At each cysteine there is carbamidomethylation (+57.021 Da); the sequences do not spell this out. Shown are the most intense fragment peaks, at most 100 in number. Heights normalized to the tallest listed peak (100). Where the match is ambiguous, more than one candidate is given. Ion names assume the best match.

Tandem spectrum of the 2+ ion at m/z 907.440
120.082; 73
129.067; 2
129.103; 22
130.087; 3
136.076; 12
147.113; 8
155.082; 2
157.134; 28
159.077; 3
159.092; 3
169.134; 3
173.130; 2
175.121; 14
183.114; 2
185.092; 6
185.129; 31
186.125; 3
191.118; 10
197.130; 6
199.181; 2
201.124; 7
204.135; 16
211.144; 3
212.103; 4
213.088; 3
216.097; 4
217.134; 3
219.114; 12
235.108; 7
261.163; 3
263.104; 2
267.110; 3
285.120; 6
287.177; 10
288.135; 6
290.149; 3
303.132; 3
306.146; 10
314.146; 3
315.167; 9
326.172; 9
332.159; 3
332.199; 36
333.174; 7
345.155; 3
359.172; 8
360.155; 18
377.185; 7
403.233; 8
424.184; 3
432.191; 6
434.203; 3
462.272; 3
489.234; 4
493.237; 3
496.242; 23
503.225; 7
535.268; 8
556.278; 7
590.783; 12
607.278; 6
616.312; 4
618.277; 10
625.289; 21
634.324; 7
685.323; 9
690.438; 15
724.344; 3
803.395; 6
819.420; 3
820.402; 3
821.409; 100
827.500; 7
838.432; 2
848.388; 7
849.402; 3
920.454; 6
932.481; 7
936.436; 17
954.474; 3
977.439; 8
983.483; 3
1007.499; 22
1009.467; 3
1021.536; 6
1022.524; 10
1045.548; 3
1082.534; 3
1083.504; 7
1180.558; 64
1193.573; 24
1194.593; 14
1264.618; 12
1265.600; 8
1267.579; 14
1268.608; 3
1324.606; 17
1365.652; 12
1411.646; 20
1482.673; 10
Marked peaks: y1 +K 147.11, y2 +G 204.14, y3 +E 333.17, y4 +Y 496.24, y5 +E 625.29, y6 +V 724.34, y7 +P 821.41, y8 +D 936.44, y9 +F 1083.50, y10 +P 1180.56, y10++ 590.78, y11 +S 1267.58, y12 +G 1324.61, y13 +S 1411.65, y14 +A 1482.67, b2 +AI 185.13, b3 +F 332.20, b4 +A 403.23, b7 +SGS 634.32, y1-H2O 129.10, y1-NH3 130.09, y2-H2O 186.13, y3-H2O 315.17, y5-H2O 607.28, y7-H2O 803.40, b7-H2O 616.31, a2 157.13, int. AS 159.08, int. PV-CO 169.13, int. SP 185.09, int. FA-CO 191.12, int. PV 197.13, int. DP 213.09, int. ASG 216.10, int. FA 219.11, int. FD-CO 235.11, int. IF 261.16, int. FD 263.10, int. FAS-H2O 288.14, int. ASGS 303.13, int. FAS 306.15, int. PVE 326.17, int. SPF 332.16, int. PFD 360.16, int. PVEY 489.23, int. PFDPV 556.28, int. PVEYE 618.28, int. PFDPVE 685.32, immonium F 120.08, immonium Y 136.08
Putative peptide: AIFASGSPFDPVEYEGK, 0.99
Modified residues: none
Calculated monoisotopic mass: 1812.8570 Da
Intensity explained: 70%
Bond coverage: 15 of 16
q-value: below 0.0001
Observed mass: 1812.865 Da

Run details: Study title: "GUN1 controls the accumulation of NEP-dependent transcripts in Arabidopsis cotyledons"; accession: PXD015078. Organism of origin: Arabidopsis thaliana. Sample conditions: strain: Col-0; genotype: wild type; material: seedlings (cotyledons); treatment: none (no lincomycin); time: 6 days after sowing; extract: soluble protein fraction. The proteins underwent trypsin digestion. Data were collected on Q Exactive.